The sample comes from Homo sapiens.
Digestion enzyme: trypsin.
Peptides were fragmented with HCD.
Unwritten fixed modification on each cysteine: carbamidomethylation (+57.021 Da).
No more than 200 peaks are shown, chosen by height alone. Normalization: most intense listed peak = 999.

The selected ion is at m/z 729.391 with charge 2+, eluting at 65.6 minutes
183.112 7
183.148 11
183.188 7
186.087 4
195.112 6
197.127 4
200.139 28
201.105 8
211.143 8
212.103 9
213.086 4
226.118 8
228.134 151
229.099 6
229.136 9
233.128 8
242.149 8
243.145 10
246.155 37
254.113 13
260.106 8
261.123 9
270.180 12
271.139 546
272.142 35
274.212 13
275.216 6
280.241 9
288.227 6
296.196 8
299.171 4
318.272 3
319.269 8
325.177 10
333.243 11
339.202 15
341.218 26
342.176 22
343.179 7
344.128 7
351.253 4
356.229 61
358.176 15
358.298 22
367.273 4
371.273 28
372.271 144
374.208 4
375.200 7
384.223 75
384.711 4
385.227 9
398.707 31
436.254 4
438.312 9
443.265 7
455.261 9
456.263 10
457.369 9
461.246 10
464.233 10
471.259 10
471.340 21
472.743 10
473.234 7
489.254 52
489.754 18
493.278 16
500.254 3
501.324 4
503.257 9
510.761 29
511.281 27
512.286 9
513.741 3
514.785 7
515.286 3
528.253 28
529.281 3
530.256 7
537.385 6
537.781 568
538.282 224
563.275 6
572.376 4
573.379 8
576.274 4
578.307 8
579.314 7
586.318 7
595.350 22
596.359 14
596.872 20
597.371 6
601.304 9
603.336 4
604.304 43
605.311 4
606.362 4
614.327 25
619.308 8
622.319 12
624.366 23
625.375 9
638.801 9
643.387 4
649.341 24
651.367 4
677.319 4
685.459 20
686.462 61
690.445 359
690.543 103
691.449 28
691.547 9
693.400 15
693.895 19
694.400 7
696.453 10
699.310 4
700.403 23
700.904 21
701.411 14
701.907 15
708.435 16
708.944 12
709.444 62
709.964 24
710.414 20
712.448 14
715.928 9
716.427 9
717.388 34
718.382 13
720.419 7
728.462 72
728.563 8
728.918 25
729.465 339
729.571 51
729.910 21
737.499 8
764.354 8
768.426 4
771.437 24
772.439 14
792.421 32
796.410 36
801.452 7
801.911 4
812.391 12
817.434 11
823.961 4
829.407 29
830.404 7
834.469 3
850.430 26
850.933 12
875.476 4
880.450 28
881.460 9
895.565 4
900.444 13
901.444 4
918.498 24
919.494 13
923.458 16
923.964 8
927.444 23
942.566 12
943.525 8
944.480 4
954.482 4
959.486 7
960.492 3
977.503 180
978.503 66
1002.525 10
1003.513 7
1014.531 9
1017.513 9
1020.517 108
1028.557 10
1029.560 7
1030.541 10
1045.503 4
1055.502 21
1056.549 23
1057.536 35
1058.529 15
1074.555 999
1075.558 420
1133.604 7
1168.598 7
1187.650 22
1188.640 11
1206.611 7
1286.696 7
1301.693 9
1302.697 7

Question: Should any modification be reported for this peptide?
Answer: Yes - carbamylation on the N-terminus.

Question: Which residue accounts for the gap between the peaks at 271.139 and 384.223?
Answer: Peak-to-peak difference 113.084; matches leucine or isoleucine (L/I), residue mass 113.084.

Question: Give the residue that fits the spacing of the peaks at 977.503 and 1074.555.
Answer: Here the gap is 97.052, a match for proline (P) with its residue mass of 97.053.

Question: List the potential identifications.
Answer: [Carbamyl]-LNLPPYLTQEAR (secure)

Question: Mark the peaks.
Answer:
m/z 183.148: internal-LP-CO
m/z 195.112: internal-PP
m/z 200.139: internal-NL-CO
m/z 211.143: internal-LP
m/z 228.134: internal-NL
m/z 229.136: internal-NL isotope
m/z 233.128: internal-PY-CO
m/z 243.145: a2
m/z 246.155: y2
m/z 254.113: b2-NH3
m/z 261.123: internal-PY
m/z 271.139: b2
m/z 272.142: b2 isotope
m/z 356.229: a3
m/z 358.176: internal-PPY
m/z 374.208: internal-PYL
m/z 375.200: y3
m/z 384.223: b3
m/z 385.227: b3 isotope
m/z 471.259: internal-LPPY
m/z 489.254: y8++
m/z 489.754: y8++ isotope
m/z 503.257: y4
m/z 537.781: y9++
m/z 538.282: y9++ isotope
m/z 604.304: y5
m/z 605.311: y5 isotope
m/z 717.388: y6
m/z 880.450: y7
m/z 881.460: y7 isotope
m/z 959.486: y8-H2O
m/z 960.492: y8-H2O isotope
m/z 977.503: y8
m/z 978.503: y8 isotope
m/z 1056.549: y9-H2O
m/z 1057.536: y9-NH3
m/z 1074.555: y9
m/z 1075.558: y9 isotope
m/z 1301.693: y11
m/z 1302.697: y11 isotope

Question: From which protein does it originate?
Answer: Ribosomal protein S6 kinase beta-1 (RPS6KB1, P23443), residues 310 to 321.

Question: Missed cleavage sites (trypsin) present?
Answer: Zero.

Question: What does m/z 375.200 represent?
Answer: m/z 375.200 is labelled y3, which refers to the last 3 residues (EAR), charge 1+.